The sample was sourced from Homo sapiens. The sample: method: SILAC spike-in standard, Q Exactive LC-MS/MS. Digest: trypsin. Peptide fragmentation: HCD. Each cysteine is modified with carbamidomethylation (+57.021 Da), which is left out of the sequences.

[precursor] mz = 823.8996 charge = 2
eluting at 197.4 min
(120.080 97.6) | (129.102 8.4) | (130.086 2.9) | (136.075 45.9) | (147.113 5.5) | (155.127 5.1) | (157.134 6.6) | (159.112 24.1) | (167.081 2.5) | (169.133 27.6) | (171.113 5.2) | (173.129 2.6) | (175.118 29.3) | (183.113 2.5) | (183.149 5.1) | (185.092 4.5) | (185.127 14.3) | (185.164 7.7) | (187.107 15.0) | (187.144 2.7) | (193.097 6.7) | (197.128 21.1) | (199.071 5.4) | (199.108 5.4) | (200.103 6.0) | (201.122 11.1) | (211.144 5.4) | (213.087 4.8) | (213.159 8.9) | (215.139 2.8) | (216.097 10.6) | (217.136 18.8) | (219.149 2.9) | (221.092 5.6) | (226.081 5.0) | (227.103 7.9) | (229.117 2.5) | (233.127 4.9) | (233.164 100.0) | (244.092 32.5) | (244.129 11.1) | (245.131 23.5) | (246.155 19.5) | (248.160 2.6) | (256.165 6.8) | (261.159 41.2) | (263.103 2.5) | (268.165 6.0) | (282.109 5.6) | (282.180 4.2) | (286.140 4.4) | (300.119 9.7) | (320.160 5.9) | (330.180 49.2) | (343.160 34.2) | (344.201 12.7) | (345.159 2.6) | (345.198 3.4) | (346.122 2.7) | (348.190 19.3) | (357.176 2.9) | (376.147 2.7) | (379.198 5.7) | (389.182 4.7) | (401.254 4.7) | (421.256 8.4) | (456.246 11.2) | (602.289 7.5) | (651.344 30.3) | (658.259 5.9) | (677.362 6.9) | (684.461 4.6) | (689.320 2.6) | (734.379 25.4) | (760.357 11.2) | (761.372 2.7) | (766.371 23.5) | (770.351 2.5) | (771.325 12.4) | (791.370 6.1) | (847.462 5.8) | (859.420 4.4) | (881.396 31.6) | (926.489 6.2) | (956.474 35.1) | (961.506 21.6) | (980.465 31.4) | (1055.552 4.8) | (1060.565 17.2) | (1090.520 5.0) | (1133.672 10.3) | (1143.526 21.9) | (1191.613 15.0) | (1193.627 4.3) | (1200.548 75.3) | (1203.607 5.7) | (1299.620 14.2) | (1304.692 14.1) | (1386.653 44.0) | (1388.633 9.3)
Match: FISVGYVDDTQ(deam)FVR - probable, 90%
PTMs: deamidation on Q11; Formula: C76H111N17O24; Calculated monoisotopic mass: 1645.7988 Da; Error: -8.6 ppm; Bonds covered: 10 of 13; Precursor neutral mass: 1645.785 Da
Matched peaks: 175.118 = y_1, 421.256 = y_3, 651.344 = y_5, 766.371 = y_6, 881.396 = y_7, 980.465 = y_8, 1143.526 = y_9, 1200.548 = y_10, 1299.620 = y_11, 1386.653 = y_12, 261.159 = b_2, 348.190 = b_3, 330.180 = b_3-H2O, 233.164 = a_2, 159.112 = internal SV-CO, 173.129 = internal IS-CO, 183.113 = internal IS-H2O, 187.107 = internal SV, 193.097 = internal GY-CO, 201.122 = internal IS, 221.092 = internal GY, 244.129 = internal SVG, 320.160 = internal VGY, 346.122 = internal DTQ(deam), 120.080 = F immonium, 136.075 = Y immonium